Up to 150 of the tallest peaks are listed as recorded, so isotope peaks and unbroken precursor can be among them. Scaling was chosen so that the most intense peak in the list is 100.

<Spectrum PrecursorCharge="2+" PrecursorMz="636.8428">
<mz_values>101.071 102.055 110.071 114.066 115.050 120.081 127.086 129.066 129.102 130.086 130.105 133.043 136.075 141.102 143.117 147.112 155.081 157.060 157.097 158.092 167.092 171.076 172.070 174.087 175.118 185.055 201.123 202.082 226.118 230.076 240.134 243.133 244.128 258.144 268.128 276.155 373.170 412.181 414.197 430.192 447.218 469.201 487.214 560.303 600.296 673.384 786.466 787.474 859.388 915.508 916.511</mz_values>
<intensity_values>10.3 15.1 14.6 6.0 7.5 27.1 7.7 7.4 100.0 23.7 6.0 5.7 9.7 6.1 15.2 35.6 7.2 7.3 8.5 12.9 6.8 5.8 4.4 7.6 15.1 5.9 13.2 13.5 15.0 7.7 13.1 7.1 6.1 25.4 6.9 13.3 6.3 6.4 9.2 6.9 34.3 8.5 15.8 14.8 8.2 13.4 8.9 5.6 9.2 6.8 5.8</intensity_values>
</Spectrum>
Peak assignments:
y1 +K	147.112
y2 +E	276.155
y4 +GN	447.218
y5 +I	560.303
y6 +L	673.384
y7 +L	786.466
y8 +E	915.508
b1 +(cam)-G	115.050
b2 +D	230.076
b4 +KE	487.214
b5 +L	600.296
y1-H2O	129.102
y1-NH3	130.086
y2-H2O	258.144
y3-NH3	373.170
y4-NH3	430.192
b4-H2O	469.201
a2	202.082
IGNE internal	414.197
immonium E	102.055
y1-H2O M+1	130.105
y7 M+1	787.474
y8 M+1	916.511
Candidates:
#1 (cam)-GDKELLIGNEK (confidence 90%)
Theoretical neutral mass: 1271.6721 Da | Precursor mass error: -0.9 ppm | Matched intensity: 59% | Observed mass: 1271.671 Da | Stretches of unproven order: G8-N9

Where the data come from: Sample origin: Rattus norvegicus. The sample: method: nanoLC-MS/MS, data-dependent acquisition, label-free. Proteolysis was carried out with trypsin.